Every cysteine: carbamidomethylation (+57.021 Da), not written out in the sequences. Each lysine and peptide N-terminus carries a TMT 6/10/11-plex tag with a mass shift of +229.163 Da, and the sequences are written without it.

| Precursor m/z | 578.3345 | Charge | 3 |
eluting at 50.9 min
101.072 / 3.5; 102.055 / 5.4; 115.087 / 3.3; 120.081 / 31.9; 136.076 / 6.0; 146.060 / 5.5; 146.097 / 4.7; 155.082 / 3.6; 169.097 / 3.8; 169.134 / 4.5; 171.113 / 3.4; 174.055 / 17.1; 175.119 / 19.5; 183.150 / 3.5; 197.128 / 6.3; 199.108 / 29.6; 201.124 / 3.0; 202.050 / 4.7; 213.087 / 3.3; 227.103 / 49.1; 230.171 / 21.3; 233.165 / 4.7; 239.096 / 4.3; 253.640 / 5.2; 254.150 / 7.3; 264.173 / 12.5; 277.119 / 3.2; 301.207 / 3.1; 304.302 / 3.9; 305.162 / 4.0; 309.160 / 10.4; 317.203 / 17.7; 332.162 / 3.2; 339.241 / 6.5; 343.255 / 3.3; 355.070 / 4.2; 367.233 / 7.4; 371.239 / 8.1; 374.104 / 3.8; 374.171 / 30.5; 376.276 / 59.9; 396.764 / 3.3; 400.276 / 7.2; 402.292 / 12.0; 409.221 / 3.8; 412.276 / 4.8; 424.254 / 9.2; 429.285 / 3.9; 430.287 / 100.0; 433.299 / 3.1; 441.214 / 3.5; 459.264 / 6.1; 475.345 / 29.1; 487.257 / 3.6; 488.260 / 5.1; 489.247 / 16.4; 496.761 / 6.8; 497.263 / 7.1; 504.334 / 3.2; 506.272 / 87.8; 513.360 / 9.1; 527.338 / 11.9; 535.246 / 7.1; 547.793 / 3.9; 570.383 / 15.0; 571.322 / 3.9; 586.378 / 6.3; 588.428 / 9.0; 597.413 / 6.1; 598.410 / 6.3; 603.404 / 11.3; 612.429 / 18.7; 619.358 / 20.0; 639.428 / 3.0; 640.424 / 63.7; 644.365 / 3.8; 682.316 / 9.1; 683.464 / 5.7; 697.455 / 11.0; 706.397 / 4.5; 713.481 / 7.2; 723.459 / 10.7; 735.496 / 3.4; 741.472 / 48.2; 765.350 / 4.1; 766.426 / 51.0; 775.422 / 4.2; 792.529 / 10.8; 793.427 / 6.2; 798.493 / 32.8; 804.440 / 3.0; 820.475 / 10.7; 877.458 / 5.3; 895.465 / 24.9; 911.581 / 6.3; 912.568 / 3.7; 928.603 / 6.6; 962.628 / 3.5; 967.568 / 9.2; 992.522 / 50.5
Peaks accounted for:
b2 430.29
y4 506.27
b4 640.42
y6 766.43
y8 992.52
internal PE 227.10
b5 741.47
immonium F 120.08
internal PEF 374.17
internal TP 199.11
y7 895.47
whole tag 230.17
y5 619.36
y1 175.12
a4 612.43
b1 317.20
y4-17 489.25
a2 402.29
b3 527.34
b5-18 723.46
b7 967.57
a5 713.48
y8(2+)+i 497.26
y8(2+) 496.76
immonium E 102.06
y7-18 877.46
y4(2+) 253.64
y4-18 488.26
b2-18 412.28
y2-17 305.16
y3 409.22
internal PEFI 487.26
internal TP-28 171.11
internal PSF 332.16
internal EF 277.12
Peptide call: SLPITPEFIPSFR
Confidence in the match: firm, 99%
Not ruled out: none found
Mods: only the fixed ones; Molecular formula: C80[13C]4H130N17[15N]O21; Theoretical neutral mass: 1731.9762 Da; Precursor error: +3.1 ppm; Explained intensity: 62%; Bond coverage: 11 of 12; From protein: Complement C3 (C3, P01026); Taxon: Rattus norvegicus; Neutral mass: 1731.982 Da

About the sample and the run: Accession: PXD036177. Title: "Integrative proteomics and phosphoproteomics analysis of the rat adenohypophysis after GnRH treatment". Organism: Rattus norvegicus. Recorded for this sample: material: adenohypophysis; multiplexed conditions: negative control and GnRH (gonadorelin) treated. Proteins were proteolysed with trypsin. Mass spectrometer Q Exactive HF, fragmentation HCD.